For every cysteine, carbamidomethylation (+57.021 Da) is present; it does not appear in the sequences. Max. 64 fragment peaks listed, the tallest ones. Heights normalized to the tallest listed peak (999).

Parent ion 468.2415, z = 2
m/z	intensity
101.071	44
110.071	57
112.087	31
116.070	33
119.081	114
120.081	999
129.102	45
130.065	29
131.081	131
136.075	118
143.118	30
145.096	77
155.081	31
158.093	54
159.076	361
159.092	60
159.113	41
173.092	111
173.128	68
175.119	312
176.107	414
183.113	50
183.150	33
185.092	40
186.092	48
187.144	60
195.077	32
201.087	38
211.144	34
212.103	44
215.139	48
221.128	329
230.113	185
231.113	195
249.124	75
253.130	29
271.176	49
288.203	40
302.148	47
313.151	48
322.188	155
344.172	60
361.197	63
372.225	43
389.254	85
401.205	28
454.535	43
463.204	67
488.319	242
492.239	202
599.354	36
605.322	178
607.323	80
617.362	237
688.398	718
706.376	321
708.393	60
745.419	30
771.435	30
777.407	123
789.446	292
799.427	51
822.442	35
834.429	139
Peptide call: TGATIMWR 99%
Mods: none; Chemical formula: C41H66N12O11S; Mass error: -1.1 ppm; Explained intensity: 29%; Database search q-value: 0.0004; From protein: 2-hydroxychromene-2-carboxylate isomerase (Rmet_4196, Q1LFL3); Taxon: Cupriavidus metallidurans; Neutral mass: 934.468 Da; Order not shown by the fragments: none
Identified fragments:
ion	m/z
imm R-NH3	112.087
a_2	131.081
y_1-NH3	158.093
b_2	159.076
imm W	159.092
y_1	175.119
b_3-H2O	212.103
b_3	230.113
b_4-H2O	313.151
y_2-NH3	344.172
y_2	361.197
y_3	492.239
y_4	605.322
y_5	706.376
y_6	777.407
y_7	834.429

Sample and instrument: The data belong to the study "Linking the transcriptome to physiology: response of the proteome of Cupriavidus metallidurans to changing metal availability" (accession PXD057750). Material from Cupriavidus metallidurans CH34 was analysed. Recorded for this sample: medium: Tris-buffered mineral salt medium with sodium gluconate. The peptides result from digestion with trypsin. These are HCD spectra acquired on Orbitrap Exploris 480.